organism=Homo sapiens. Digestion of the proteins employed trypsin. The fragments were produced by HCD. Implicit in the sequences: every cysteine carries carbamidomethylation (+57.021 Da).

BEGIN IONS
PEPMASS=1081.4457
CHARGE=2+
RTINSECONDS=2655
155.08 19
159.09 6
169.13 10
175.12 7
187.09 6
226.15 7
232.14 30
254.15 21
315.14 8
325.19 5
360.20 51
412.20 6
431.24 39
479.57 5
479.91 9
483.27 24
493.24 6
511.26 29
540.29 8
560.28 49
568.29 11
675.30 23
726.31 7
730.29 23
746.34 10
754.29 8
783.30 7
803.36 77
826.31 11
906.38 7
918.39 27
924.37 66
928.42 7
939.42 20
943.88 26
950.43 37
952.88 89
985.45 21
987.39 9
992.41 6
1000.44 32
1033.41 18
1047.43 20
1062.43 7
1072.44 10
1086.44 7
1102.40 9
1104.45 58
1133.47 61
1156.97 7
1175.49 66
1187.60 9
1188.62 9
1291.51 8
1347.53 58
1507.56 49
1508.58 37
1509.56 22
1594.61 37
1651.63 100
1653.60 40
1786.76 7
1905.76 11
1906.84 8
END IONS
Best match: AWGPVGSCGDAGEDGADEAGAGR - 0.99
Bonds covered: 19 of 22 | Protein match: Zinc finger protein 276 (ZNF276, Q8N554) | Neutral mass: 2160.877 Da | Residues the ladder does not order: A1-W2, G9-D10, G20-A21
Ions assigned: 175.12 is y1, 232.14 is y2, 360.20 is y4, 431.24 is y5, 560.28 is y6, 675.30 is y7, 746.34 is y8, 803.36 is y9, 918.39 is y10, 1047.43 is y11, 1104.45 is y12, 1175.49 is y13, 1347.53 is y15, 1507.56 is y16, 754.29 is y16++, 1594.61 is y17, 1651.63 is y18, 826.31 is y18++, 924.37 is y20++, 952.88 is y21++, 315.14 is b3, 412.20 is b4, 511.26 is b5, 568.29 is b6, 987.39 is b10, 1086.44 is y12-H2O, 943.88 is y21-H2O++, 483.27 is a5, 540.29 is a6, 1072.44 is precursor-H2O++, 155.08 is int(GP), 254.15 is int(GPV), 159.09 is W immonium